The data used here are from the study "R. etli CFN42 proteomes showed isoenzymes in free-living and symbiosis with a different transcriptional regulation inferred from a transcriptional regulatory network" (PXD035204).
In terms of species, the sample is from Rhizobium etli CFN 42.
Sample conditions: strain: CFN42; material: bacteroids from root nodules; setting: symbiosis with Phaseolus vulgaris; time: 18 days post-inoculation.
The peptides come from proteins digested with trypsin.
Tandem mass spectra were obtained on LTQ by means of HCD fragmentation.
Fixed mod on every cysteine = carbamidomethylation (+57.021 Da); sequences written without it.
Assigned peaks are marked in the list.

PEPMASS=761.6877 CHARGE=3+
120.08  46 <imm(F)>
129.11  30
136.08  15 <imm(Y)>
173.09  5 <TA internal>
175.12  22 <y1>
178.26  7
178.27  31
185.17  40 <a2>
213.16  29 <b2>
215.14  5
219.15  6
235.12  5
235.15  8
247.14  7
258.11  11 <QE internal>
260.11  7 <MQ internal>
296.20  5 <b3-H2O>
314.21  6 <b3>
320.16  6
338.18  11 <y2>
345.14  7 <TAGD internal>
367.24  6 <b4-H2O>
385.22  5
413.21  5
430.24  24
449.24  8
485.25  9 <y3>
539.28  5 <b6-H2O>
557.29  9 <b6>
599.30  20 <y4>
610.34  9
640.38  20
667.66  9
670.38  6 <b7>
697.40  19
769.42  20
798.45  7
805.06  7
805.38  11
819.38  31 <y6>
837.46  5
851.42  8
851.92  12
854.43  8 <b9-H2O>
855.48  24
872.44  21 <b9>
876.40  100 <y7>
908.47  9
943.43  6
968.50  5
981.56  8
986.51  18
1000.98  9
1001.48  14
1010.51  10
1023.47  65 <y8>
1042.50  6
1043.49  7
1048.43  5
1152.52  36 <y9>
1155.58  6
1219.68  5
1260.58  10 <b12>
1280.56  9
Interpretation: IVTAGDLSDMQEFGGYNFYR [0.99]
PTMs: none
Formula: C102H147N25O33S
Calculated monoisotopic mass: 2282.0314 Da
Mass error: +4.3 ppm
Matched intensity: 56%
Bond coverage: 13 of 19
Source protein: Hypothetical conserved protein (RHE_CH01405, Q2KAC8)
Protein's organism: Rhizobium etli
Stretches of unproven order: I1-V2, A4-D6, S8-D9, M10-Q11, G15-Y16